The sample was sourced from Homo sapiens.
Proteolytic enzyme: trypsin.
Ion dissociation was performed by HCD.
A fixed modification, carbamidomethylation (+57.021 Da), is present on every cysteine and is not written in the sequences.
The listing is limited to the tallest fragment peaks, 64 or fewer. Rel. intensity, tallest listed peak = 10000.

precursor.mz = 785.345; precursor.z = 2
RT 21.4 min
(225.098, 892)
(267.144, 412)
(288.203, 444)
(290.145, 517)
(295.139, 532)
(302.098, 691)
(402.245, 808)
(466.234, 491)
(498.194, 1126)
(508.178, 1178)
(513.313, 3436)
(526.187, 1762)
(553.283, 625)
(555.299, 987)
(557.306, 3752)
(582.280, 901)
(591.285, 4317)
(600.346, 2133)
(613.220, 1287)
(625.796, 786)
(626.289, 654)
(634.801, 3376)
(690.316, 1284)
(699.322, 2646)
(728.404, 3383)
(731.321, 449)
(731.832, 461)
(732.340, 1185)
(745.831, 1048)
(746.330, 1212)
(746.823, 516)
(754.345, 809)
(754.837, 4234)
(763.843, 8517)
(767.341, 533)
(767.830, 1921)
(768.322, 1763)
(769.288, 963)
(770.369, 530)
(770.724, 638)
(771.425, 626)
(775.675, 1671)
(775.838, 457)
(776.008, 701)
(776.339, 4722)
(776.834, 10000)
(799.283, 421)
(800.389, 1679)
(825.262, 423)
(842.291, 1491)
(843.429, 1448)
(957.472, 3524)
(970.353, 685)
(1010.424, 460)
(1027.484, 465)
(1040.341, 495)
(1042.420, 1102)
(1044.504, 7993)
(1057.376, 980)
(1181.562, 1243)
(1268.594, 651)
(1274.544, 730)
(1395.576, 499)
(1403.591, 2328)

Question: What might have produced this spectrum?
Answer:
1) [+43.0058]-EESHSNDQSPQIR (prob. 99%)

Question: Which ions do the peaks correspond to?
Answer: internal SH = 225.098, y2 = 288.203, b2 = 302.098, a4 = 498.194, b4-H2O = 508.178, y4 = 513.313, b4 = 526.187, y10-H2O++ = 582.280, y10++ = 591.285, y5 = 600.346, b5 = 613.220, y11-H2O++ = 625.796, y11-NH3++ = 626.289, y11++ = 634.801, y12-H2O++ = 690.316, y12++ = 699.322, y6 = 728.404, parent-H2O++ = 776.339, parent-NH3++ = 776.834, b7-NH3 = 825.262, b7 = 842.291, y7 = 843.429, y8 = 957.472, b8 = 970.353, y9-NH3 = 1027.484, y9 = 1044.504, b9 = 1057.376, y10 = 1181.562, y11 = 1268.594, b12 = 1395.576

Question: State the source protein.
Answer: Echinoderm microtubule-associated protein-like 4 (EML4, Q9HC35), residues 130 to 142.

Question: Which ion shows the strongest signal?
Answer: The identity of the m/z 776.834 peak is parent-NH3++: the whole peptide after loss of ammonia.

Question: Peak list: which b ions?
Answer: b2, b4, b5, b7, b8, b9 and b12.

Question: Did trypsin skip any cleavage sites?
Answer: The peptide contains none.